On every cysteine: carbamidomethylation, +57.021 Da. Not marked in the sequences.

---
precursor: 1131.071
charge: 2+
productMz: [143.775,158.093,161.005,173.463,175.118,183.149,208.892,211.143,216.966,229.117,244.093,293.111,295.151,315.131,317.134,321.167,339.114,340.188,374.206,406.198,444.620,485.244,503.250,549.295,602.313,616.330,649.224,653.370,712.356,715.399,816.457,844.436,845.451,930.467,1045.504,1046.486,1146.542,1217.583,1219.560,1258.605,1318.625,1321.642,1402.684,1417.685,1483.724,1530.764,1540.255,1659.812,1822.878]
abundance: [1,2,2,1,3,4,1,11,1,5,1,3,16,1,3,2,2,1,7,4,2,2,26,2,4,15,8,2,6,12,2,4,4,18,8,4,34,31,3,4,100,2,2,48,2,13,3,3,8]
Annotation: y1 +R at 175.118 | y5 at 549.295 | y6 +Y at 712.356 | y8 +FA at 930.467 | y9 +D at 1045.504 | y10 +T at 1146.542 | y11 +A at 1217.583 | y12 +T at 1318.625 | y13 +V at 1417.685 | y14 +L at 1530.764 | y15 +E at 1659.812 | y16 +Y at 1822.878 | b2 +VE at 229.117 | b5 +PLY at 602.313 | b7 +EL at 844.436 | y1-NH3 at 158.093 | internal PL-CO at 183.149 | internal PL at 211.143 | internal YE at 293.111 | internal EPL at 340.188 | internal PLY at 374.206 | internal LYE at 406.198 | internal EPLY at 503.250 | internal PLYEL at 616.330 | internal PLYELV at 715.399
Candidate: VEPLYELVTATDFAYSSTVR
Estimated probability: 99%
Not ruled out: none
Elemental formula: C103H157N23O34 | Theoretical neutral mass: 2260.1263 Da | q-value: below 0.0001 | From protein: Complement component C8 beta chain (C8B, P07358) | Precursor neutral mass: 2260.127 Da

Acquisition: The sample material stems from Homo sapiens. Sample details: material: kidney glomeruli (laser-microdissected, FFPE biopsy); clinical group: membranous nephropathy. The sample was digested using trypsin. These spectra were measured on Q Exactive.